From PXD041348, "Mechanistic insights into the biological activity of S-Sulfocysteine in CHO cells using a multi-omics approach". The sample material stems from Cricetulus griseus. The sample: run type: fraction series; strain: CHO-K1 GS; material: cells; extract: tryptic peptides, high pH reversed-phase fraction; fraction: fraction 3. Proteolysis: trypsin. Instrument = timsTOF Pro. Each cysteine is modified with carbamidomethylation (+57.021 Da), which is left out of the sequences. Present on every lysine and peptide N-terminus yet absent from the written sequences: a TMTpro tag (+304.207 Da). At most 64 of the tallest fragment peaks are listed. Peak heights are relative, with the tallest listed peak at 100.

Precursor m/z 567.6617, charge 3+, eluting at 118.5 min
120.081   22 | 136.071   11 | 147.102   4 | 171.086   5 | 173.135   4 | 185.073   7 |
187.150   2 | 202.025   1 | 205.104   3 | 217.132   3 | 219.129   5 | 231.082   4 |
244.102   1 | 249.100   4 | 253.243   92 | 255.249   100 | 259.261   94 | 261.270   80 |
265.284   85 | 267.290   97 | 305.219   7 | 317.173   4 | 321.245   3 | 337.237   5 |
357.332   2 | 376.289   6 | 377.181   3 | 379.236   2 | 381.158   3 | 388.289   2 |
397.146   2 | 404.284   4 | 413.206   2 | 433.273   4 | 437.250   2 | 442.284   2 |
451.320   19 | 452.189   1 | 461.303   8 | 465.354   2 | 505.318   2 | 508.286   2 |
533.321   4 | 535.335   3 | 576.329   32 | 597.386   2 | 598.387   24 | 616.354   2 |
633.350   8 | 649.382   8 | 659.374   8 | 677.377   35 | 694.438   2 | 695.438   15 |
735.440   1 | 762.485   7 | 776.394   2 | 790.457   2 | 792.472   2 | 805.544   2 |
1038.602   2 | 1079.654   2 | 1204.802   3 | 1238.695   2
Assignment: VGDTITDPFK
Certainty: 99%
Formula: C65[13C]14H127N13[15N]4O23 | Precursor mass error: -0.5 ppm | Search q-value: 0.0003 | Protein match: Destrin (Dstn, G3GVX2) | Protein positions: 60-69 | Protein's organism: Cricetulus griseus | Precursor neutral mass: 1699.963 Da | Residues the ladder does not order: T6-D7
Interpreted peaks:
b4	677.377
b3	576.329
y2	598.387
imm. F	120.081
y1	451.320
y3	695.438
b2	461.303
a4	649.382
a1	376.289
b1	404.284
b5	790.457